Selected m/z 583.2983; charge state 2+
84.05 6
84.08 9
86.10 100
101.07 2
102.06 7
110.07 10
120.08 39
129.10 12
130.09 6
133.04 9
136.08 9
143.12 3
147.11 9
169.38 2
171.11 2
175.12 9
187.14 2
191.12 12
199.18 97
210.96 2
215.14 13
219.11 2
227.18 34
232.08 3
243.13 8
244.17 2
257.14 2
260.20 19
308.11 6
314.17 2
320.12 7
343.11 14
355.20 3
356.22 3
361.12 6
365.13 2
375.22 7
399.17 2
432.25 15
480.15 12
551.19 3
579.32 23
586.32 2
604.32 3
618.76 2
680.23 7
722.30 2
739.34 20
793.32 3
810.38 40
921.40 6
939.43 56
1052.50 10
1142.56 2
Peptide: LLEAC(+57.02)FGDLK
Probability correct: 99%
Modified residues: carbamidomethylation on C5; Monoisotopic mass: 1164.5849 Da; Bond coverage: 9 of 9; Source protein: Malate dehydrogenase (BJF96_g5591, A0A2J8CJ05); Position in protein: 310-319; Observed mass: 1164.582 Da; Order not fixed by the main ion series: none
Peak assignments:
84.05 6 E-H2O immonium
84.08 9 K-NH3 immonium
86.10 100 L/I immonium
101.07 2 unassigned
102.06 7 E immonium
110.07 10 unassigned
120.08 39 F immonium
129.10 12 y1-H2O
130.09 6 y1-NH3
133.04 9 C(cam) immonium
136.08 9 unassigned
143.12 3 unassigned
147.11 9 y1
169.38 2 unassigned
171.11 2 unassigned
175.12 9 unassigned
187.14 2 unassigned
191.12 12 unassigned
199.18 97 a2
210.96 2 unassigned
215.14 13 LE-CO internal
219.11 2 unassigned
227.18 34 b2
232.08 3 AC(+57.02) internal
243.13 8 LE internal
244.17 2 unassigned
257.14 2 unassigned
260.20 19 y2
308.11 6 C(+57.02)F internal
314.17 2 LEA internal
320.12 7 FGD internal
343.11 14 EAC(+57.02)-H2O internal
355.20 3 unassigned
356.22 3 b3
361.12 6 EAC(+57.02) internal
365.13 2 C(+57.02)FG internal
375.22 7 y3
399.17 2 unassigned
432.25 15 y4
480.15 12 C(+57.02)FGD internal
551.19 3 unassigned
579.32 23 y5
586.32 2 unassigned
604.32 3 unassigned
618.76 2 unassigned
680.23 7 unassigned
722.30 2 unassigned
739.34 20 y6
793.32 3 unassigned
810.38 40 y7
921.40 6 unassigned
939.43 56 y8
1052.50 10 y9
1142.56 2 unassigned

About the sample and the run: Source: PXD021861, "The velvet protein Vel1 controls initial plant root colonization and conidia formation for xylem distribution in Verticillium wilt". Origin (species): Verticillium dahliae JR2. Conditions of this sample: strain: JR2; material: mycelium; medium: potato dextrose medium; time: 72 h growth; extract: GFP-Trap affinity pull-down. Protease: trypsin. The mass spectrometer used for acquisition was Q Exactive HF. Charge deconvolution was applied to those fragments whose charge was readable.